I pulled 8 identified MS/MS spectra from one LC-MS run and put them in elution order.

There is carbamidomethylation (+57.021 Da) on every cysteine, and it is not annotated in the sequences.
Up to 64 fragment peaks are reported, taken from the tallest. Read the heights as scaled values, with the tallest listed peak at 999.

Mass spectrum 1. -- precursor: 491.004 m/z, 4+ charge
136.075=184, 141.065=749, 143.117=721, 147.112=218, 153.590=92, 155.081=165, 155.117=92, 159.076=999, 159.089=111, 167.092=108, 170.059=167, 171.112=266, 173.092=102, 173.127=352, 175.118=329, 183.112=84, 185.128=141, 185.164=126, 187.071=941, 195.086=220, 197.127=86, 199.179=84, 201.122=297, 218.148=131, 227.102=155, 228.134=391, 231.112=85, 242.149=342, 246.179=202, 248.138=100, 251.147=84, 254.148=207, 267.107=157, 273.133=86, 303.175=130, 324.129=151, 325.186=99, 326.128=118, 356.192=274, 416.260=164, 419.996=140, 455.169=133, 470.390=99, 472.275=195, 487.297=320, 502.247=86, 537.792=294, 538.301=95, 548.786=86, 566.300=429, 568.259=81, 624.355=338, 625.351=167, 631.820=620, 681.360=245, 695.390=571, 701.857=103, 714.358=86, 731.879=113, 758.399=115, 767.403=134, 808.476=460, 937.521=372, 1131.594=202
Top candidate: GEAGLATVMGHEIAHALQR (0.99)
Fragment annotation:
136.075=184 [n/a], 141.065=749 [n/a], 143.117=721 [internal GL-CO], 147.112=218 [n/a], 153.590=92 [n/a], 155.081=165 [internal AT-H2O], 155.117=92 [n/a], 159.076=999 [a2], 159.089=111 [n/a], 167.092=108 [internal GH-CO], 170.059=167 [n/a], 171.112=266 [internal GL], 173.092=102 [internal AT], 173.127=352 [internal TV-CO], 175.118=329 [y1], 183.112=84 [internal TV-H2O], 185.128=141 [internal LA], 185.164=126 [n/a], 187.071=941 [b2], 195.086=220 [internal GH], 197.127=86 [n/a], 199.179=84 [n/a], 201.122=297 [internal TV], 218.148=131 [n/a], 227.102=155 [n/a], 228.134=391 [n/a], 231.112=85 [n/a], 242.149=342 [internal LQ], 246.179=202 [n/a], 248.138=100 [n/a], 251.147=84 [n/a], 254.148=207 [n/a], 267.107=157 [internal HE], 273.133=86 [n/a], 303.175=130 [y2], 324.129=151 [internal GHE], 325.186=99 [n/a], 326.128=118 [internal MGH], 356.192=274 [n/a], 416.260=164 [y3], 419.996=140 [n/a], 455.169=133 [internal MGHE], 470.390=99 [n/a], 472.275=195 [n/a], 487.297=320 [y4], 502.247=86 [n/a], 537.792=294 [y9++], 538.301=95 [n/a], 548.786=86 [n/a], 566.300=429 [y10++], 568.259=81 [b12-H2O++], 624.355=338 [y5], 625.351=167 [n/a], 631.820=620 [y11++], 681.360=245 [y12++], 695.390=571 [y6], 701.857=103 [n/a], 714.358=86 [n/a], 731.879=113 [y13++], 758.399=115 [y14-H2O++], 767.403=134 [y14++], 808.476=460 [y7], 937.521=372 [y8], 1131.594=202 [y10]

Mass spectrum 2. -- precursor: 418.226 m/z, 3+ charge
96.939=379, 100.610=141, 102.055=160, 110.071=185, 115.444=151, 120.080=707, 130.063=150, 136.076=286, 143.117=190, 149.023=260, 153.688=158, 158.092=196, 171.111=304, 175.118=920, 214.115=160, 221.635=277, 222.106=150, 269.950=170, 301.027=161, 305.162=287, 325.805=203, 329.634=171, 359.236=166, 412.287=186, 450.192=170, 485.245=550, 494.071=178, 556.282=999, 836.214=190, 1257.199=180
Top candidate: VNGIEAIAYFR (0.90)
Fragment annotation:
96.939=379 [n/a], 100.610=141 [n/a], 102.055=160 [Imm-E], 110.071=185 [n/a], 115.444=151 [n/a], 120.080=707 [Imm-F], 130.063=150 [n/a], 136.076=286 [Imm-Y], 143.117=190 [internal GI-CO], 149.023=260 [n/a], 153.688=158 [n/a], 158.092=196 [y1-NH3], 171.111=304 [internal GI], 175.118=920 [y1], 214.115=160 [b2], 221.635=277 [n/a], 222.106=150 [n/a], 269.950=170 [n/a], 301.027=161 [n/a], 305.162=287 [y2-NH3], 325.805=203 [n/a], 329.634=171 [n/a], 359.236=166 [n/a], 412.287=186 [n/a], 450.192=170 [n/a], 485.245=550 [y3], 494.071=178 [n/a], 556.282=999 [y4], 836.214=190 [n/a], 1257.199=180 [n/a]

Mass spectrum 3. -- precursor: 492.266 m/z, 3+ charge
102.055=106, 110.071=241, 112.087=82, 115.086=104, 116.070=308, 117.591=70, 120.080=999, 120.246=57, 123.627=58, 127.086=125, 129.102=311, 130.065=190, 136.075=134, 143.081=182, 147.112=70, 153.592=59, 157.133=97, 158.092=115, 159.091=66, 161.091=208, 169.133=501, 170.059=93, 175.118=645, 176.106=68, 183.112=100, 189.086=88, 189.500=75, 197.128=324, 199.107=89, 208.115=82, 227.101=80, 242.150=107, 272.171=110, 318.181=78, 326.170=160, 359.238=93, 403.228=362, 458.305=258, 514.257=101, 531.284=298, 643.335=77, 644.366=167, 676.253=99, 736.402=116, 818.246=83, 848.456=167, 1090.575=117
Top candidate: STPVELGFLQVER (0.99)
Fragment annotation:
102.055=106 [Imm-E], 110.071=241 [n/a], 112.087=82 [Imm-R-NH3], 115.086=104 [n/a], 116.070=308 [n/a], 117.591=70 [n/a], 120.080=999 [Imm-F], 120.246=57 [n/a], 123.627=58 [n/a], 127.086=125 [n/a], 129.102=311 [n/a], 130.065=190 [n/a], 136.075=134 [n/a], 143.081=182 [n/a], 147.112=70 [n/a], 153.592=59 [n/a], 157.133=97 [n/a], 158.092=115 [y1-NH3], 159.091=66 [n/a], 161.091=208 [a2], 169.133=501 [internal PV-CO], 170.059=93 [n/a], 175.118=645 [y1], 176.106=68 [n/a], 183.112=100 [n/a], 189.086=88 [b2], 189.500=75 [n/a], 197.128=324 [internal PV], 199.107=89 [internal TP], 208.115=82 [n/a], 227.101=80 [n/a], 242.150=107 [internal LQ], 272.171=110 [n/a], 318.181=78 [internal LGF], 326.170=160 [internal PVE], 359.238=93 [n/a], 403.228=362 [y3], 458.305=258 [n/a], 514.257=101 [b5], 531.284=298 [y4], 643.335=77 [n/a], 644.366=167 [y5], 676.253=99 [n/a], 736.402=116 [n/a], 818.246=83 [n/a], 848.456=167 [y7], 1090.575=117 [y9]

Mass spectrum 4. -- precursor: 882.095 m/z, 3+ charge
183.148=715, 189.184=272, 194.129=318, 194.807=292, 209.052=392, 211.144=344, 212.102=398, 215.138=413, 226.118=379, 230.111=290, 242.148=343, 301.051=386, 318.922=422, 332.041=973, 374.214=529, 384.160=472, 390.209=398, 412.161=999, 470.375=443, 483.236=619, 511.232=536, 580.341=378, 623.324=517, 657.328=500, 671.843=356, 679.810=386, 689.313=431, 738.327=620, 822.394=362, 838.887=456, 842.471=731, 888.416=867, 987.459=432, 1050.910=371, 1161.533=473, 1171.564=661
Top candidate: LAEECDRILALGAACLSSGPADAQR (0.90)
Fragment annotation:
183.148=715 [n/a], 189.184=272 [n/a], 194.129=318 [n/a], 194.807=292 [n/a], 209.052=392 [n/a], 211.144=344 [n/a], 212.102=398 [n/a], 215.138=413 [n/a], 226.118=379 [internal GPA], 230.111=290 [n/a], 242.148=343 [internal ALG], 301.051=386 [n/a], 318.922=422 [n/a], 332.041=973 [n/a], 374.214=529 [y3], 384.160=472 [n/a], 390.209=398 [n/a], 412.161=999 [n/a], 470.375=443 [n/a], 483.236=619 [n/a], 511.232=536 [n/a], 580.341=378 [n/a], 623.324=517 [n/a], 657.328=500 [y6], 671.843=356 [n/a], 679.810=386 [n/a], 689.313=431 [n/a], 738.327=620 [n/a], 822.394=362 [b15++], 838.887=456 [n/a], 842.471=731 [n/a], 888.416=867 [y9], 987.459=432 [b8], 1050.910=371 [n/a], 1161.533=473 [y11], 1171.564=661 [b10]

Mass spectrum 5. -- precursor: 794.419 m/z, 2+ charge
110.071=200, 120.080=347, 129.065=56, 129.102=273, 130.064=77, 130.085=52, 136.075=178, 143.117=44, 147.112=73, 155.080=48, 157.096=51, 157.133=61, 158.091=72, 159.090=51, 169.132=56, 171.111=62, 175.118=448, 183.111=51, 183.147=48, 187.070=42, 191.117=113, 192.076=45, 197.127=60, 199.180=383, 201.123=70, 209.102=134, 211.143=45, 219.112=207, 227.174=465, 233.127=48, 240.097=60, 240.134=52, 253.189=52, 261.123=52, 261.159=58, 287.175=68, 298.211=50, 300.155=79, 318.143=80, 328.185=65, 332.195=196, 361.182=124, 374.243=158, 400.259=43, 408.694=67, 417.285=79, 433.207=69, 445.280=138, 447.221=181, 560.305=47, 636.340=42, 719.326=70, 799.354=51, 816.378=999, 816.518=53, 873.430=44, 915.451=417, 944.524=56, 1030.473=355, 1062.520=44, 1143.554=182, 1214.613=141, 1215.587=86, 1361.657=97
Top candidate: LIFALDVPSAAEADR (0.99)
Fragment annotation:
110.071=200 [n/a], 120.080=347 [Imm-F], 129.065=56 [n/a], 129.102=273 [n/a], 130.064=77 [n/a], 130.085=52 [n/a], 136.075=178 [n/a], 143.117=44 [n/a], 147.112=73 [n/a], 155.080=48 [n/a], 157.096=51 [n/a], 157.133=61 [n/a], 158.091=72 [y1-NH3], 159.090=51 [n/a], 169.132=56 [internal VP-CO], 171.111=62 [n/a], 175.118=448 [y1], 183.111=51 [n/a], 183.147=48 [n/a], 187.070=42 [internal AD], 191.117=113 [internal FA-CO], 192.076=45 [n/a], 197.127=60 [internal VP], 199.180=383 [a2], 201.123=70 [n/a], 209.102=134 [n/a], 211.143=45 [n/a], 219.112=207 [internal FA], 227.174=465 [b2], 233.127=48 [n/a], 240.097=60 [n/a], 240.134=52 [n/a], 253.189=52 [n/a], 261.123=52 [n/a], 261.159=58 [internal IF], 287.175=68 [n/a], 298.211=50 [n/a], 300.155=79 [internal ALD], 318.143=80 [n/a], 328.185=65 [internal LDV], 332.195=196 [internal IFA], 361.182=124 [y3], 374.243=158 [b3], 400.259=43 [n/a], 408.694=67 [y8++], 417.285=79 [a4], 433.207=69 [n/a], 445.280=138 [b4], 447.221=181 [internal FALD], 560.305=47 [n/a], 636.340=42 [n/a], 719.326=70 [y7], 799.354=51 [y8-NH3], 816.378=999 [y8], 816.518=53 [n/a], 873.430=44 [n/a], 915.451=417 [y9], 944.524=56 [n/a], 1030.473=355 [y10], 1062.520=44 [n/a], 1143.554=182 [y11], 1214.613=141 [y12], 1215.587=86 [n/a], 1361.657=97 [y13]

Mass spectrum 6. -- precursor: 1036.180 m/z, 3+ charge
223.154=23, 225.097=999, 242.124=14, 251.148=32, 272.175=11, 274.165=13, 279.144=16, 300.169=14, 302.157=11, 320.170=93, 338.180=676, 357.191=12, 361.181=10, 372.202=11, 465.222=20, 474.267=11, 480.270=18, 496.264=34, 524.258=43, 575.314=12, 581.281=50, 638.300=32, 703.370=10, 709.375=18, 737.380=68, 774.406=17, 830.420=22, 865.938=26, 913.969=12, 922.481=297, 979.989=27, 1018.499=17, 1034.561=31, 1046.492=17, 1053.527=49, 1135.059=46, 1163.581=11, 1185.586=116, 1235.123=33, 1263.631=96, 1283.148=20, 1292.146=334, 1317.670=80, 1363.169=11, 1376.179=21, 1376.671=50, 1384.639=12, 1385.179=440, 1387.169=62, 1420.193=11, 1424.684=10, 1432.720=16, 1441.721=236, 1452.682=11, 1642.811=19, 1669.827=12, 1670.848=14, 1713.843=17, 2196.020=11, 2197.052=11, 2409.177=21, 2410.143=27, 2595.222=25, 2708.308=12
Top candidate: SHLWGGVTYFDIAGERPGEFIAQTLADR (0.99)
Fragment annotation:
223.154=23 [internal HL-CO], 225.097=999 [b2], 242.124=14 [n/a], 251.148=32 [internal HL], 272.175=11 [internal LW-CO], 274.165=13 [n/a], 279.144=16 [n/a], 300.169=14 [internal LW], 302.157=11 [n/a], 320.170=93 [b3-H2O], 338.180=676 [b3], 357.191=12 [internal LWG], 361.181=10 [y3], 372.202=11 [n/a], 465.222=20 [n/a], 474.267=11 [y4], 480.270=18 [n/a], 496.264=34 [a4], 524.258=43 [b4], 575.314=12 [y5], 581.281=50 [b5], 638.300=32 [b6], 703.370=10 [y6], 709.375=18 [a7], 737.380=68 [b7], 774.406=17 [y7], 830.420=22 [y15++], 865.938=26 [y16++], 913.969=12 [y17-NH3++], 922.481=297 [y17++], 979.989=27 [y18++], 1018.499=17 [n/a], 1034.561=31 [y9], 1046.492=17 [n/a], 1053.527=49 [y19++], 1135.059=46 [y20++], 1163.581=11 [n/a], 1185.586=116 [y21++], 1235.123=33 [y22++], 1263.631=96 [y23++], 1283.148=20 [y24-H2O++], 1292.146=334 [y24++], 1317.670=80 [y12], 1363.169=11 [n/a], 1376.179=21 [y25-H2O++], 1376.671=50 [b12], 1384.639=12 [n/a], 1385.179=440 [y25++], 1387.169=62 [n/a], 1420.193=11 [n/a], 1424.684=10 [n/a], 1432.720=16 [y26-H2O++], 1441.721=236 [y26++], 1452.682=11 [n/a], 1642.811=19 [y15-NH3], 1669.827=12 [n/a], 1670.848=14 [n/a], 1713.843=17 [y16-NH3], 2196.020=11 [n/a], 2197.052=11 [n/a], 2409.177=21 [n/a], 2410.143=27 [n/a], 2595.222=25 [n/a], 2708.308=12 [n/a]

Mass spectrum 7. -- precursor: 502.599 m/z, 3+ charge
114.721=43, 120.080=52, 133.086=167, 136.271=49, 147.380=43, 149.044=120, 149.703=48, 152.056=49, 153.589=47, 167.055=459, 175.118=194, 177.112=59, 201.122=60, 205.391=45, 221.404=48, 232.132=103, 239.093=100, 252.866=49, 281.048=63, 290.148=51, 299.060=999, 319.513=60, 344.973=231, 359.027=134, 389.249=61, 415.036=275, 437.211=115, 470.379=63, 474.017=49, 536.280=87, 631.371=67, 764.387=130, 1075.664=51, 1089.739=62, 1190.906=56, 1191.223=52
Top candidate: GSIEEIIDIVFDR (0.90)
Fragment annotation:
114.721=43 [n/a], 120.080=52 [Imm-F], 133.086=167 [n/a], 136.271=49 [n/a], 147.380=43 [n/a], 149.044=120 [n/a], 149.703=48 [n/a], 152.056=49 [n/a], 153.589=47 [n/a], 167.055=459 [n/a], 175.118=194 [y1], 177.112=59 [n/a], 201.122=60 [n/a], 205.391=45 [n/a], 221.404=48 [n/a], 232.132=103 [n/a], 239.093=100 [n/a], 252.866=49 [n/a], 281.048=63 [n/a], 290.148=51 [y2], 299.060=999 [n/a], 319.513=60 [n/a], 344.973=231 [n/a], 359.027=134 [n/a], 389.249=61 [n/a], 415.036=275 [n/a], 437.211=115 [y3], 470.379=63 [n/a], 474.017=49 [n/a], 536.280=87 [y4], 631.371=67 [n/a], 764.387=130 [y6], 1075.664=51 [n/a], 1089.739=62 [n/a], 1190.906=56 [n/a], 1191.223=52 [n/a]

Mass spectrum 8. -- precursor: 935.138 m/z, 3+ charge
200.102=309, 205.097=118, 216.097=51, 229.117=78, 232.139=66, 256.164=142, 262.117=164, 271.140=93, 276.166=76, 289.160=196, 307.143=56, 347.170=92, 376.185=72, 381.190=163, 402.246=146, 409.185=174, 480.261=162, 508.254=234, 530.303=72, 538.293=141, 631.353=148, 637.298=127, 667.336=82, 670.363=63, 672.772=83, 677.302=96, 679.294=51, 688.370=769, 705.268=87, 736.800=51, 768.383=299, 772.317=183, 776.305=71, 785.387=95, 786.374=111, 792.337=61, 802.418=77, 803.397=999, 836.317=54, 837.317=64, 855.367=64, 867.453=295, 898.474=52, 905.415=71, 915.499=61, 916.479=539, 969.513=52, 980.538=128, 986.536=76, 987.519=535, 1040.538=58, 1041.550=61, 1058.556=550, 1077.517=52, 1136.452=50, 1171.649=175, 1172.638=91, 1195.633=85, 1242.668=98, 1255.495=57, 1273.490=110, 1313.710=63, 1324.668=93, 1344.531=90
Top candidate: AQFLDLLTAYDDIESQLVTEYVTR (0.90)
Fragment annotation:
200.102=309 [b2], 205.097=118 [n/a], 216.097=51 [n/a], 229.117=78 [n/a], 232.139=66 [n/a], 256.164=142 [n/a], 262.117=164 [n/a], 271.140=93 [n/a], 276.166=76 [y2], 289.160=196 [n/a], 307.143=56 [n/a], 347.170=92 [b3], 376.185=72 [y6-NH3++], 381.190=163 [n/a], 402.246=146 [n/a], 409.185=174 [n/a], 480.261=162 [n/a], 508.254=234 [n/a], 530.303=72 [n/a], 538.293=141 [y4], 631.353=148 [n/a], 637.298=127 [n/a], 667.336=82 [y5], 670.363=63 [n/a], 672.772=83 [n/a], 677.302=96 [n/a], 679.294=51 [n/a], 688.370=769 [b6], 705.268=87 [n/a], 736.800=51 [n/a], 768.383=299 [y6], 772.317=183 [n/a], 776.305=71 [n/a], 785.387=95 [n/a], 786.374=111 [n/a], 792.337=61 [n/a], 802.418=77 [n/a], 803.397=999 [n/a], 836.317=54 [n/a], 837.317=64 [n/a], 855.367=64 [n/a], 867.453=295 [y7], 898.474=52 [n/a], 905.415=71 [n/a], 915.499=61 [n/a], 916.479=539 [n/a], 969.513=52 [n/a], 980.538=128 [y8], 986.536=76 [n/a], 987.519=535 [n/a], 1040.538=58 [n/a], 1041.550=61 [n/a], 1058.556=550 [n/a], 1077.517=52 [n/a], 1136.452=50 [n/a], 1171.649=175 [n/a], 1172.638=91 [n/a], 1195.633=85 [y10], 1242.668=98 [n/a], 1255.495=57 [n/a], 1273.490=110 [n/a], 1313.710=63 [n/a], 1324.668=93 [y11], 1344.531=90 [n/a]

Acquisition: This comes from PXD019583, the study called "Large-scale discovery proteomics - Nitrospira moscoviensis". Origin (species): Nitrospira moscoviensis. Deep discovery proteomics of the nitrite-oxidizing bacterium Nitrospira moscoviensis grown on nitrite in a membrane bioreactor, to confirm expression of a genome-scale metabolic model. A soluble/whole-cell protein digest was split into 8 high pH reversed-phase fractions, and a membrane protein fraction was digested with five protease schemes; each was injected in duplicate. Conditions of this sample: run type: fraction series; strain: M-1; genome: NZ_CP011801.1; material: cells; medium: NOB mineral salts medium with nitrite; setting: membrane bioreactor, steady state; extract: soluble protein fraction, high pH reversed-phase fractionated; fraction: high pH fraction 6. Digestion enzyme: trypsin. Spectra were acquired on Q Exactive.